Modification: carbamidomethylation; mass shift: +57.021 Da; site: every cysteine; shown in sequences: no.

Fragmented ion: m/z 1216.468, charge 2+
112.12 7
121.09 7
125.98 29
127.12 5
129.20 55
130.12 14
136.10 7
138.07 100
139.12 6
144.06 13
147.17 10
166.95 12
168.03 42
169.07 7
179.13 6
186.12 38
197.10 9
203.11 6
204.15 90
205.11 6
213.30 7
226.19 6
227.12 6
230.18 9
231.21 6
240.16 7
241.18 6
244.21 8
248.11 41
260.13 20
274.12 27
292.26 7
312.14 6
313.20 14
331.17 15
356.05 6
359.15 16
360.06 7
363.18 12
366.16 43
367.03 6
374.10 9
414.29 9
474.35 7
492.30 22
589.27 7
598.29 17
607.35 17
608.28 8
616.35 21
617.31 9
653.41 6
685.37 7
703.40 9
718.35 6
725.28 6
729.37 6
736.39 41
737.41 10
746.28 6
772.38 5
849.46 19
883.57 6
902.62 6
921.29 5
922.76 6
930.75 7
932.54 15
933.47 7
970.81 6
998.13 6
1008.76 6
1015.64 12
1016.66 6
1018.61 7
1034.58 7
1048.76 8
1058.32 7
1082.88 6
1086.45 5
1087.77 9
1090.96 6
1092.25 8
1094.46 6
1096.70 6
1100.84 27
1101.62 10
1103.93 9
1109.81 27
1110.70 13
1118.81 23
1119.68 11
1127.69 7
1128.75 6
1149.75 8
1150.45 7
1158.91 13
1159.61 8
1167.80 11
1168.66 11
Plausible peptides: {"SDGVKESS(+79.97)EST(+79.97)NTTIEDEDTK": "less likely", "SDGVKESS(+79.97)ESTNT(+79.97)TIEDEDTK": "less likely", "SDGVKESS(+79.97)ESTNTT(+79.97)IEDEDTK": "less likely", "SDGVKESS(+79.97)ES(+79.97)TNTTIEDEDTK": "less likely"}
Same sequence; the site is what is uncertain.
Precursor neutral mass: 2430.921 Da
Assignments, taking the likeliest candidate: [(147.17, "y(1)"), (248.11, "y(2)"), (363.18, "y(3)"), (492.30, "y(4)"), (607.35, "y(5)"), (736.39, "y(6)"), (849.46, "y(7)"), (203.11, "b(2)"), (260.13, "b(3)"), (359.15, "b(4)"), (616.35, "b(6)"), (703.40, "b(7)"), (1086.45, "b(10)"), (129.20, "y(1)-H2O"), (230.18, "y(2)-H2O"), (474.35, "y(4)-H2O"), (589.27, "y(5)-H2O"), (718.35, "y(6)-H2O"), (932.54, "y(8)-H2O"), (1034.58, "y(9)-NH3"), (598.29, "b(6)-H2O"), (685.37, "b(7)-H2O"), (772.38, "b(8)-H3PO4"), (1094.46, "b(20)-H3PO4++"), (331.17, "a(4)"), (1167.80, "prec-H3PO4++"), (608.28, "y(5) iso1"), (617.31, "b(6) iso1"), (737.41, "y(6) iso1")]

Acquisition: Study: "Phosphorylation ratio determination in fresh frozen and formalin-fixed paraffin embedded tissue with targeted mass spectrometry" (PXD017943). Species sampled: Homo sapiens. Recorded for this sample: material: fresh frozen brain tissue; clinical group: normal brain. MS used: Orbitrap Fusion Lumos. The fragment scans are low resolution (about ±0.5 m/z).